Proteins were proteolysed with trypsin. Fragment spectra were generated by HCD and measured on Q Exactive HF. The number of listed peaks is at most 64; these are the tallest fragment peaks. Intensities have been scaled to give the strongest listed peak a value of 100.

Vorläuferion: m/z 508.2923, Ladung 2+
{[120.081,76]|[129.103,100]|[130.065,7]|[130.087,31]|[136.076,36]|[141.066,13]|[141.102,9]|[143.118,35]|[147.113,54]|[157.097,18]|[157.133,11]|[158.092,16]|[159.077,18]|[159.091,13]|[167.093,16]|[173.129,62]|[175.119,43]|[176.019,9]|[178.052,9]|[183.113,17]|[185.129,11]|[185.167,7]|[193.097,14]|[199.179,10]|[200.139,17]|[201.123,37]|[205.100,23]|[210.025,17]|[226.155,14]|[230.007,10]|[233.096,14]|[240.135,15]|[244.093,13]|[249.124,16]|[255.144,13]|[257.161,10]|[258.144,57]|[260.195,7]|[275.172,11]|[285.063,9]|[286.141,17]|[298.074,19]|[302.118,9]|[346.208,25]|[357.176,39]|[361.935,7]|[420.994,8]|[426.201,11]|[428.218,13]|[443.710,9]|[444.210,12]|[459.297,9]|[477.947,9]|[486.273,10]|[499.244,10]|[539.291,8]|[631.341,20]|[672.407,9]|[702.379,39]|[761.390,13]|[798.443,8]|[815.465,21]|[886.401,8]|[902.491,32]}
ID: ISLAD[Carbamidomethyl]IAQK
How sure: fairly confident, 90%
Mods: carbamidomethylation on D5; Chemical formula: C44H78N12O15; Explained intensity: 46%; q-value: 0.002; Measured neutral mass: 1014.570 Da
Fragment assignments: 129.103: y1-H2O | 130.087: y1-NH3 | 147.113: y1 | 173.129: a2 | 183.113: b2-H2O | 201.123: b2 | 257.161: y2-H2O | 258.144: y2-NH3 | 275.172: y2 | 346.208: y3 | 357.176: internal-LAD[Carbamidomethyl] | 428.218: internal-AD[Carbamidomethyl]IA | 444.210: internal-SLAD[Carbamidomethyl] | 459.297: y4 | 631.341: y5 | 702.379: y6 | 798.443: y7-NH3 | 815.465: y7 | 902.491: y8